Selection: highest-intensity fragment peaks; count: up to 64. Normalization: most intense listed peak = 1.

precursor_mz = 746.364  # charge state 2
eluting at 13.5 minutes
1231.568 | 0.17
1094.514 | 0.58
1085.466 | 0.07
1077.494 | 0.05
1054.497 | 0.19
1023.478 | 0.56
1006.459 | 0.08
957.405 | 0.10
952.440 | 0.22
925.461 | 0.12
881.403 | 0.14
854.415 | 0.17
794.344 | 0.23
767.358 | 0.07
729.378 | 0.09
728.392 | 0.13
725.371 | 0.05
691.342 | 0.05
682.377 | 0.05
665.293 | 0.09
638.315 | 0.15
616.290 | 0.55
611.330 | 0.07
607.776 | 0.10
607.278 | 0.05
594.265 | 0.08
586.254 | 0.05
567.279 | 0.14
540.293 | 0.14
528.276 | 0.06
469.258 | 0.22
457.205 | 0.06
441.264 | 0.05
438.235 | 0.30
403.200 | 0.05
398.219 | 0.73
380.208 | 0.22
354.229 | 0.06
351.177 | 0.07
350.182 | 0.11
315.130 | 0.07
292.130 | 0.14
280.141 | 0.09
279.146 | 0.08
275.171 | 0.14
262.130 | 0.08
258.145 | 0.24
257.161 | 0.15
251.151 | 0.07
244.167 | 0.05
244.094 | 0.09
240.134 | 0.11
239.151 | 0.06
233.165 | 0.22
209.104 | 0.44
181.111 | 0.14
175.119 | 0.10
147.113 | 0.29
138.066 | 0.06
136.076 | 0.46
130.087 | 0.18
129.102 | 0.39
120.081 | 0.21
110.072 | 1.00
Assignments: 147.113 = y1, 275.171 = y2, 438.235 = y3, 567.279 = y4, 638.315 = y5, 767.358 = y6, 881.403 = y7, 952.440 = y8, 1023.478 = y9, 1094.514 = y10, 1231.568 = y11, 616.290 = y11++, 398.219 = b3, 469.258 = b4, 540.293 = b5, 611.330 = b6, 725.371 = b7, 854.415 = b8, 925.461 = b9, 1054.497 = b10, 129.102 = y1-H2O, 130.087 = y1-NH3, 257.161 = y2-H2O, 258.145 = y2-NH3, 1077.494 = y10-NH3, 607.776 = y11-NH3++, 380.208 = b3-H2O, 233.165 = a2, 441.264 = a4, 209.104 = int HA, 244.094 = int NE, 251.151 = int IH, 280.141 = int HAA, 292.130 = int YQ, 315.130 = int ANE, 351.177 = int HAAA, 110.072 = imm(H), 120.081 = imm(F), 136.076 = imm(Y)
Sequence: FIHAAANEAEYQK (firm, 99%)
Modifications: none; Elemental formula: C67H98N18O21; Calculated mass: 1490.7154 Da; Matched intensity: 82%; Bond coverage: 11 of 12; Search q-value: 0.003

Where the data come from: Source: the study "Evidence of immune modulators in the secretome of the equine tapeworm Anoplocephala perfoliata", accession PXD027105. Conditions of this sample: organism: Anoplocephala perfoliata; material: excretory-secretory products (culture supernatant of adult worms); medium: supplemented DMEM; time: 5 h in vitro maintenance. Proteins were digested with trypsin. The data come from Q Exactive HF.